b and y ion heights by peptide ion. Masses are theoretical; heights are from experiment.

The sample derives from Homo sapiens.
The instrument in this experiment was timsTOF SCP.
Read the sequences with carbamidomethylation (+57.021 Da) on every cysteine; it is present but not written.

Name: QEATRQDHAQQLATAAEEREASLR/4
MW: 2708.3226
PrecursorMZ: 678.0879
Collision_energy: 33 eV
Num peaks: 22
415.194 685 b7²⁺
430.733 619 y7²⁺
446.272 152 y4
483.723 514 b8²⁺
519.242 557 b9²⁺
530.773 571 y9²⁺
566.291 328 y10²⁺
575.315 366 y5
583.271 523 b10²⁺
586.294 243 b5
616.815 571 y11²⁺
647.300 657 b11²⁺
652.334 999 y12²⁺
703.842 514 b12²⁺
708.876 452 y13²⁺
739.361 48 b13²⁺
772.905 485 y14²⁺
829.380 419 b7
872.453 357 y16²⁺
940.982 461 y17²⁺
966.439 285 b8
1037.476 376 b9

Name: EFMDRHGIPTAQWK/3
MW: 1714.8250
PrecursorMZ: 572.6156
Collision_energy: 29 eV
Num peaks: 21
333.192 460 y2
365.698 999 y6²⁺
408.677 484 b6²⁺
437.187 656 b7²⁺
461.251 398 y3
493.729 425 b8²⁺
523.186 460 b4
532.288 457 y4
597.331 351 y10²⁺
633.336 320 y5
654.844 418 y11²⁺
679.287 250 b5
692.327 340 b12²⁺
720.364 421 y12²⁺
730.388 855 y6
785.367 328 b13²⁺
793.898 211 y13²⁺
816.346 187 b6
873.367 187 b7
986.451 258 b8
1255.589 199 b11

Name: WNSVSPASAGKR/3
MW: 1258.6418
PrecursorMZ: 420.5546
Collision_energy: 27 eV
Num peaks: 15
295.174 660 y6²⁺
301.130 217 b2
343.701 861 y7²⁺
360.235 486 y3
387.217 624 y8²⁺
388.162 418 b3
431.272 338 y4
436.751 735 y9²⁺
480.267 587 y10²⁺
518.305 999 y5
537.289 677 y11²⁺
574.262 137 b5
589.342 814 y6
686.394 233 y7
773.426 656 y8